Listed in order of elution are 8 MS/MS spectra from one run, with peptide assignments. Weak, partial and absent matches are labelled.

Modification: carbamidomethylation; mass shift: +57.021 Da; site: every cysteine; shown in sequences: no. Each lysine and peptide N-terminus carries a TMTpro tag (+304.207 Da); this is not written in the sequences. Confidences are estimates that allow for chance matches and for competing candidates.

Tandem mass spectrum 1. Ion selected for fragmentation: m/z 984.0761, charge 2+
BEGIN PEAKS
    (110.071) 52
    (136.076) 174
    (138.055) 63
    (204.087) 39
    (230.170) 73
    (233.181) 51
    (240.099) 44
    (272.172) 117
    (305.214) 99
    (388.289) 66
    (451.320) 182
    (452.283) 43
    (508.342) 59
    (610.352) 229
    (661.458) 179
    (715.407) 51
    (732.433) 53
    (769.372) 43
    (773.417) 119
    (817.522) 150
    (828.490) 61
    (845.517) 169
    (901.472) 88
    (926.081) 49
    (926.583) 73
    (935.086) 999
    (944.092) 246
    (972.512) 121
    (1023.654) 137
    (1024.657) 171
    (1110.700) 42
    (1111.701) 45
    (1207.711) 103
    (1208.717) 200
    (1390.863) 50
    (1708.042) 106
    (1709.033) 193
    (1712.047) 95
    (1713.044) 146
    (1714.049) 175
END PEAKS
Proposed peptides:
* REAALPPVS(ph)PLK as its M+1 isotope (fairly confident, 90%)
Calculated monoisotopic mass: 1965.1309 Da
Explained intensity: 32%
From protein: Eukaryotic translation initiation factor 4 gamma 1 (EIF4G1, Q04637)
Marked peaks:
BEGIN PEAKS
    (110.071) 52 "?"
    (136.076) 174 "?"
    (138.055) 63 "?"
    (204.087) 39 "?"
    (230.170) 73 "?"
    (233.181) 51 "?"
    (240.099) 44 "?"
    (272.172) 117 "?"
    (305.214) 99 "intact tag"
    (388.289) 66 "?"
    (451.320) 182 "y1+"
    (452.283) 43 "?"
    (508.342) 59 "?"
    (610.352) 229 "?"
    (661.458) 179 "y3+"
    (715.407) 51 "b4-NH3+"
    (732.433) 53 "b4+"
    (769.372) 43 "?"
    (773.417) 119 "?"
    (817.522) 150 "a5+"
    (828.490) 61 "b5-NH3+"
    (845.517) 169 "b5+"
    (901.472) 88 "?"
    (926.081) 49 "?"
    (926.583) 73 "y6-H3PO4+"
    (935.086) 999 "?"
    (944.092) 246 "?"
    (972.512) 121 "?"
    (1023.654) 137 "y7-H3PO4+"
    (1024.657) 171 "y7-H3PO4+ iso1"
    (1110.700) 42 "?"
    (1111.701) 45 "?"
    (1207.711) 103 "b9-H3PO4+"
    (1208.717) 200 "b9-H3PO4+ iso1"
    (1390.863) 50 "?"
    (1708.042) 106 "?"
    (1709.033) 193 "?"
    (1712.047) 95 "?"
    (1713.044) 146 "?"
    (1714.049) 175 "?"
END PEAKS

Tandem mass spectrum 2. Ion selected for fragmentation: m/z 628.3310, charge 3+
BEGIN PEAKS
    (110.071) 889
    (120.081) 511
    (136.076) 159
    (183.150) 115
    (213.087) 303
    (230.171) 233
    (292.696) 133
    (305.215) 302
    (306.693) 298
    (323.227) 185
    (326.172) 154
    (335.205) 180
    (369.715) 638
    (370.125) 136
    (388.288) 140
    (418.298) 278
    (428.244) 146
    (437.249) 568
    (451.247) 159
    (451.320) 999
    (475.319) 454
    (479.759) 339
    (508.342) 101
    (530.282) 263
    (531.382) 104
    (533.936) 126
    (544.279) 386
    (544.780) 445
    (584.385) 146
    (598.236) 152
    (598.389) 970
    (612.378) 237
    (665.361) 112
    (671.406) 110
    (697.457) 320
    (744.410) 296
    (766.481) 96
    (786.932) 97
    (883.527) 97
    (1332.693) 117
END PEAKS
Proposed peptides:
* LGHGS(ph)YGEVFK as its M+1 isotope (fairly confident, 95%)
Calculated monoisotopic mass: 1880.9683 Da
Explained intensity: 68%
From protein: Membrane-associated tyrosine- and threonine-specific cdc2-inhibitory kinase (PKMYT1, Q99640)
Marked peaks:
BEGIN PEAKS
    (110.071) 889 "immonium H"
    (120.081) 511 "immonium F"
    (136.076) 159 "immonium Y"
    (183.150) 115 "?"
    (213.087) 303 "?"
    (230.171) 233 "?"
    (292.696) 133 "?"
    (305.215) 302 "intact tag"
    (306.693) 298 "b3++"
    (323.227) 185 "?"
    (326.172) 154 "?"
    (335.205) 180 "b4++"
    (369.715) 638 "b5-H3PO4++"
    (370.125) 136 "?"
    (388.288) 140 "?"
    (418.298) 278 "b1+"
    (428.244) 146 "?"
    (437.249) 568 "?"
    (451.247) 159 "b6-H3PO4++"
    (451.320) 999 "y1+"
    (475.319) 454 "b2+"
    (479.759) 339 "b7-H3PO4++"
    (508.342) 101 "?"
    (530.282) 263 "?"
    (531.382) 104 "?"
    (533.936) 126 "?"
    (544.279) 386 "b8-H3PO4++"
    (544.780) 445 "b8-H3PO4++ iso1"
    (584.385) 146 "a3+"
    (598.236) 152 "?"
    (598.389) 970 "y2+"
    (612.378) 237 "b3+"
    (665.361) 112 "?"
    (671.406) 110 "?"
    (697.457) 320 "y3+"
    (744.410) 296 "?"
    (766.481) 96 "?"
    (786.932) 97 "?"
    (883.527) 97 "y5+"
    (1332.693) 117 "?"
END PEAKS

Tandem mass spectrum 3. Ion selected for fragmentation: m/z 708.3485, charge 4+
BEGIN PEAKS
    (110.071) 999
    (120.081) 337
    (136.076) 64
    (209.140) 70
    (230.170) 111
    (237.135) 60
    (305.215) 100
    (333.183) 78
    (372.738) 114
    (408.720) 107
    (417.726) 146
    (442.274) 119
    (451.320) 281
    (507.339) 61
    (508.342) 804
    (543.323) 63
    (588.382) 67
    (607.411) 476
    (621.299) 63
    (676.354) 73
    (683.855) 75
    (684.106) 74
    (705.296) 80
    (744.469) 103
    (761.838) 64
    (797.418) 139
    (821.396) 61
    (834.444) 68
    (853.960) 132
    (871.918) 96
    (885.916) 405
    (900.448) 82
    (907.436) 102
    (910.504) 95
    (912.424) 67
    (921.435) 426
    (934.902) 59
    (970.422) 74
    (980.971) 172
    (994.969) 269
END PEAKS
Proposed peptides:
* S(ph)CSYQLLLEHQRPSCIQGLR as its M+1 isotope (tentative, 40%)
* SCS(ph)YQLLLEHQRPSCIQGLR as its M+1 isotope (doubtful, 20%)
* SCSY(ph)QLLLEHQRPSCIQGLR as its M+1 isotope (doubtful, 5%)
Marked peaks for the first candidate:
BEGIN PEAKS
    (110.071) 999 "immonium H"
    (120.081) 337 "?"
    (136.076) 64 "immonium Y"
    (209.140) 70 "?"
    (230.170) 111 "?"
    (237.135) 60 "?"
    (305.215) 100 "intact tag"
    (333.183) 78 "?"
    (372.738) 114 "?"
    (408.720) 107 "?"
    (417.726) 146 "?"
    (442.274) 119 "?"
    (451.320) 281 "?"
    (507.339) 61 "?"
    (508.342) 804 "?"
    (543.323) 63 "?"
    (588.382) 67 "?"
    (607.411) 476 "?"
    (621.299) 63 "b3-H3PO4+"
    (676.354) 73 "y11++"
    (683.855) 75 "?"
    (684.106) 74 "?"
    (705.296) 80 "?"
    (744.469) 103 "?"
    (761.838) 64 "?"
    (797.418) 139 "y13++"
    (821.396) 61 "?"
    (834.444) 68 "?"
    (853.960) 132 "y14++"
    (871.918) 96 "?"
    (885.916) 405 "?"
    (900.448) 82 "?"
    (907.436) 102 "?"
    (910.504) 95 "y15++"
    (912.424) 67 "b5-H3PO4+"
    (921.435) 426 "?"
    (934.902) 59 "?"
    (970.422) 74 "?"
    (980.971) 172 "?"
    (994.969) 269 "?"
END PEAKS

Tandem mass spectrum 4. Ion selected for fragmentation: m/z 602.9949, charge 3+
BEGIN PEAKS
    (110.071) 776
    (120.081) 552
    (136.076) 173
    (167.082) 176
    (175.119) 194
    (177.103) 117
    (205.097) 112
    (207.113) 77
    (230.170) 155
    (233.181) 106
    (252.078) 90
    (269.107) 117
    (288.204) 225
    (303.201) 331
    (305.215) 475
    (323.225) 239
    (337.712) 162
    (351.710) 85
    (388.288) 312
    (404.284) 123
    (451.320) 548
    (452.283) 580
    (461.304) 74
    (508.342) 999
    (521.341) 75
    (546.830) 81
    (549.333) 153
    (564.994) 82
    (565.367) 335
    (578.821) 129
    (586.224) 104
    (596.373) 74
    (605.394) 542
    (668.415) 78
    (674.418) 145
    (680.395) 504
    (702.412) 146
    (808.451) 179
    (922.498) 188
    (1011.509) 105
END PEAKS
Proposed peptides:
* FIDQNLS(ph)PGK (confident, 99%)
Calculated monoisotopic mass: 1805.9574 Da
Explained intensity: 57%
From protein: Transcription factor Dp-1 (TFDP1, Q14186)
Marked peaks:
BEGIN PEAKS
    (110.071) 776 "?"
    (120.081) 552 "immonium F"
    (136.076) 173 "?"
    (167.082) 176 "?"
    (175.119) 194 "?"
    (177.103) 117 "?"
    (205.097) 112 "?"
    (207.113) 77 "?"
    (230.170) 155 "?"
    (233.181) 106 "?"
    (252.078) 90 "?"
    (269.107) 117 "?"
    (288.204) 225 "?"
    (303.201) 331 "y3++"
    (305.215) 475 "intact tag"
    (323.225) 239 "?"
    (337.712) 162 "y4-H3PO4++"
    (351.710) 85 "?"
    (388.288) 312 "?"
    (404.284) 123 "?"
    (451.320) 548 "y1+"
    (452.283) 580 "b1+"
    (461.304) 74 "?"
    (508.342) 999 "y2+"
    (521.341) 75 "?"
    (546.830) 81 "?"
    (549.333) 153 "?"
    (564.994) 82 "?"
    (565.367) 335 "b2+"
    (578.821) 129 "?"
    (586.224) 104 "?"
    (596.373) 74 "?"
    (605.394) 542 "y3+"
    (668.415) 78 "?"
    (674.418) 145 "y4-H3PO4+"
    (680.395) 504 "b3+"
    (702.412) 146 "?"
    (808.451) 179 "b4+"
    (922.498) 188 "b5+"
    (1011.509) 105 "?"
END PEAKS

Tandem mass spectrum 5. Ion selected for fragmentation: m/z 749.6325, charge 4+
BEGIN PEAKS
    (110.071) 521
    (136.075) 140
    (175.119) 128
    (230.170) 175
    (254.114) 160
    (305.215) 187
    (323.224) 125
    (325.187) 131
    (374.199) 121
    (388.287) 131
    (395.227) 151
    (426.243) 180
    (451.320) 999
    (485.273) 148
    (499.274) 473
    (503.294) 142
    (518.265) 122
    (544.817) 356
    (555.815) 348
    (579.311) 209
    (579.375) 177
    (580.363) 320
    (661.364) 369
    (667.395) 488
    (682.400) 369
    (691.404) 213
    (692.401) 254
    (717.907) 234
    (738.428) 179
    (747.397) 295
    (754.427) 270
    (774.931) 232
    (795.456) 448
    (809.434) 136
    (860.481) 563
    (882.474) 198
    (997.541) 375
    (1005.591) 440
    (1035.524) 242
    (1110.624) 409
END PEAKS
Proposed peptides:
* EANQLHLPNLNSQVDS(ph)PSSEK (confident, 98%)
Calculated monoisotopic mass: 2994.4945 Da
Explained intensity: 64%
From protein: LIM and calponin homology domains-containing protein 1 (LIMCH1, Q9UPQ0)
Marked peaks:
BEGIN PEAKS
    (110.071) 521 "immonium H"
    (136.075) 140 "?"
    (175.119) 128 "?"
    (230.170) 175 "?"
    (254.114) 160 "?"
    (305.215) 187 "intact tag"
    (323.224) 125 "?"
    (325.187) 131 "internal LPN"
    (374.199) 121 "?"
    (388.287) 131 "?"
    (395.227) 151 "?"
    (426.243) 180 "y5++"
    (451.320) 999 "y1+"
    (485.273) 148 "?"
    (499.274) 473 "b6++"
    (503.294) 142 "?"
    (518.265) 122 "y7-H3PO4++"
    (544.817) 356 "?"
    (555.815) 348 "b7++"
    (579.311) 209 "?"
    (579.375) 177 "?"
    (580.363) 320 "y2+"
    (661.364) 369 "b9++"
    (667.395) 488 "y3+"
    (682.400) 369 "?"
    (691.404) 213 "?"
    (692.401) 254 "?"
    (717.907) 234 "b10++"
    (738.428) 179 "?"
    (747.397) 295 "b4+"
    (754.427) 270 "y4+"
    (774.931) 232 "b11++"
    (795.456) 448 "?"
    (809.434) 136 "b12-H2O++"
    (860.481) 563 "b5+"
    (882.474) 198 "b13++"
    (997.541) 375 "b6+"
    (1005.591) 440 "?"
    (1035.524) 242 "y7-H3PO4+"
    (1110.624) 409 "b7+"
END PEAKS

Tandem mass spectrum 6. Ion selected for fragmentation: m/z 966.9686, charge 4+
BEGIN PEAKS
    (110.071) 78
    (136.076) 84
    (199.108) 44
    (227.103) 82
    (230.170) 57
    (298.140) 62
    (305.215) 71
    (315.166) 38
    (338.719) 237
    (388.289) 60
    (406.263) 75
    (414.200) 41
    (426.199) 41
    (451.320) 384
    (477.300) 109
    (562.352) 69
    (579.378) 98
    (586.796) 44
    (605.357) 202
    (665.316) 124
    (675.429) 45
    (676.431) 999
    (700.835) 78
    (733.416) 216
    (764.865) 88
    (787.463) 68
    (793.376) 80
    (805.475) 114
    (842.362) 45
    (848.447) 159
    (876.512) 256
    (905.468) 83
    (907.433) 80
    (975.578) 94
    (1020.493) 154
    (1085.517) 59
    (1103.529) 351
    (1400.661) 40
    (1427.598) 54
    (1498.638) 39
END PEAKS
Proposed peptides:
* TAQQN(deam)GDT(ph)PEAQGLDITTYGESNLVAEPQK (fairly confident, 90%)
Calculated monoisotopic mass: 3863.8599 Da
Explained intensity: 84%
From protein: Condensin complex subunit 2 (NCAPH, Q15003)
Marked peaks:
BEGIN PEAKS
    (110.071) 78 "?"
    (136.076) 84 "immonium Y"
    (199.108) 44 "internal PE-CO"
    (227.103) 82 "internal PE"
    (230.170) 57 "?"
    (298.140) 62 "internal PEA"
    (305.215) 71 "intact tag"
    (315.166) 38 "internal SNL"
    (338.719) 237 "y3++"
    (388.289) 60 "?"
    (406.263) 75 "b1+"
    (414.200) 41 "internal QGLD"
    (426.199) 41 "internal PEAQ"
    (451.320) 384 "y1+"
    (477.300) 109 "b2+"
    (562.352) 69 "y2-NH3+"
    (579.378) 98 "y2+"
    (586.796) 44 "?"
    (605.357) 202 "b3+"
    (665.316) 124 "?"
    (675.429) 45 "?"
    (676.431) 999 "y3+"
    (700.835) 78 "?"
    (733.416) 216 "b4+"
    (764.865) 88 "?"
    (787.463) 68 "y4-H2O+"
    (793.376) 80 "?"
    (805.475) 114 "y4+"
    (842.362) 45 "?"
    (848.447) 159 "b5+"
    (876.512) 256 "y5+"
    (905.468) 83 "b6+"
    (907.433) 80 "?"
    (975.578) 94 "y6+"
    (1020.493) 154 "b7+"
    (1085.517) 59 "?"
    (1103.529) 351 "b8-H3PO4+"
    (1400.661) 40 "b11-H3PO4+"
    (1427.598) 54 "b10+"
    (1498.638) 39 "b11+"
END PEAKS

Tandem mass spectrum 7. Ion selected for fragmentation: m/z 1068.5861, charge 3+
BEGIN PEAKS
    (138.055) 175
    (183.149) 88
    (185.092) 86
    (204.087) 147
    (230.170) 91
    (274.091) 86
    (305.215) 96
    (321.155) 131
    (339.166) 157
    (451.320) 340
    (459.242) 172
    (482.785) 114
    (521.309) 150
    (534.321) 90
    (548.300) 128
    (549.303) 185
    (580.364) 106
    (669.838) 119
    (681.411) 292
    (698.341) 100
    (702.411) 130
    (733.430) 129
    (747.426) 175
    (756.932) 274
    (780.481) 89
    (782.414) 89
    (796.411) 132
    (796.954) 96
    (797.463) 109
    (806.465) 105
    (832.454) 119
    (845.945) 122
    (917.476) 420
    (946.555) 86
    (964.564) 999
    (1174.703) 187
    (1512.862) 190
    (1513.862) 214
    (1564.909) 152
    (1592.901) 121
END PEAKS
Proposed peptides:
* QDSRGS(ph)PLLGPVVPGPSPIPSVTEK as its M+1 isotope (fairly confident, 90%)
* QDS(ph)RGSPLLGPVVPGPSPIPSVTEK as its M+1 isotope (doubtful, 10%)
Calculated monoisotopic mass: 3201.7296 Da
Explained intensity: 75%
From protein: Centromere protein F (CENPF, P49454)
Marked peaks for the first candidate:
BEGIN PEAKS
    (138.055) 175 "?"
    (183.149) 88 "?"
    (185.092) 86 "internal PS"
    (204.087) 147 "?"
    (230.170) 91 "?"
    (274.091) 86 "?"
    (305.215) 96 "intact tag"
    (321.155) 131 "?"
    (339.166) 157 "internal PGPS"
    (451.320) 340 "y1+"
    (459.242) 172 "b6-H3PO4++"
    (482.785) 114 "y6++"
    (521.309) 150 "?"
    (534.321) 90 "?"
    (548.300) 128 "b2+"
    (549.303) 185 "internal PGPSPI"
    (580.364) 106 "y2+"
    (669.838) 119 "b9++"
    (681.411) 292 "y3+"
    (698.341) 100 "?"
    (702.411) 130 "?"
    (733.430) 129 "?"
    (747.426) 175 "b12-H3PO4++"
    (756.932) 274 "y12++"
    (780.481) 89 "y4+"
    (782.414) 89 "?"
    (796.411) 132 "b12++"
    (796.954) 96 "b13-H3PO4++"
    (797.463) 109 "y13-H2O++"
    (806.465) 105 "y13++"
    (832.454) 119 "?"
    (845.945) 122 "b13++"
    (917.476) 420 "b6-H3PO4+"
    (946.555) 86 "y6-H2O+"
    (964.564) 999 "y6+"
    (1174.703) 187 "y8+"
    (1512.862) 190 "y12+"
    (1513.862) 214 "y12+ iso1"
    (1564.909) 152 "?"
    (1592.901) 121 "b13-H3PO4+"
END PEAKS

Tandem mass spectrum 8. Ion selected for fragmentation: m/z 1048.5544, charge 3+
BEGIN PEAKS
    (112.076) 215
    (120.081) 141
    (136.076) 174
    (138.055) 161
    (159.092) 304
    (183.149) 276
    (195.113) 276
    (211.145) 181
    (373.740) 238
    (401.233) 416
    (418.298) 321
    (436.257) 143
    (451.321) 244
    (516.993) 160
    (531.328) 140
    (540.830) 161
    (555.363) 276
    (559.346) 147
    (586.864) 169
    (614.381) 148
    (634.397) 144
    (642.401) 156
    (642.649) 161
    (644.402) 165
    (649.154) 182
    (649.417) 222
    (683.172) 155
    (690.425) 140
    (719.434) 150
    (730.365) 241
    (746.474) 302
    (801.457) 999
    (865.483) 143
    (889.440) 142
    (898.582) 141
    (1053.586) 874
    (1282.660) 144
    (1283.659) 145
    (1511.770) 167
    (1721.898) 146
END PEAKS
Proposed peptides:
* LHYT(ph)PPLQSPIIDNDPLLGQSPWR as its M+2 isotope (tentative, 60%)
* LHYT(ph)PPLQSPIIDN(deam)DPLLGQSPWR as its M+1 isotope (doubtful, 15%)
Marked peaks for the first candidate:
BEGIN PEAKS
    (112.076) 215 "?"
    (120.081) 141 "?"
    (136.076) 174 "immonium Y"
    (138.055) 161 "?"
    (159.092) 304 "immonium W"
    (183.149) 276 "internal PL-CO"
    (195.113) 276 "internal PP"
    (211.145) 181 "internal PL"
    (373.740) 238 "?"
    (401.233) 416 "b4-H3PO4++"
    (418.298) 321 "b1+"
    (436.257) 143 "internal PPLQ"
    (451.321) 244 "?"
    (516.993) 160 "?"
    (531.328) 140 "?"
    (540.830) 161 "?"
    (555.363) 276 "b2+"
    (559.346) 147 "?"
    (586.864) 169 "?"
    (614.381) 148 "?"
    (634.397) 144 "?"
    (642.401) 156 "?"
    (642.649) 161 "?"
    (644.402) 165 "?"
    (649.154) 182 "?"
    (649.417) 222 "?"
    (683.172) 155 "?"
    (690.425) 140 "a3+"
    (719.434) 150 "?"
    (730.365) 241 "y6+"
    (746.474) 302 "?"
    (801.457) 999 "b4-H3PO4+"
    (865.483) 143 "?"
    (889.440) 142 "?"
    (898.582) 141 "?"
    (1053.586) 874 "y9+"
    (1282.660) 144 "y11+"
    (1283.659) 145 "y11+ iso1"
    (1511.770) 167 "?"
    (1721.898) 146 "?"
END PEAKS

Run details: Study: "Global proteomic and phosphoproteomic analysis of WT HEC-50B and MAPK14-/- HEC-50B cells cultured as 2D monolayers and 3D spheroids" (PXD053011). The sample was taken from Homo sapiens. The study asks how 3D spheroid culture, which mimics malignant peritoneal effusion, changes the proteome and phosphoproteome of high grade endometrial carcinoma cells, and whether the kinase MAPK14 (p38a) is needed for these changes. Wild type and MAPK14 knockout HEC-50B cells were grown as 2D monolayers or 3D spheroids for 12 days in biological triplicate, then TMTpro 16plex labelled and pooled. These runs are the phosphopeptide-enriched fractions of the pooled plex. The digest was prepared with trypsin. Run on Orbitrap Exploris 480, fragmented with HCD.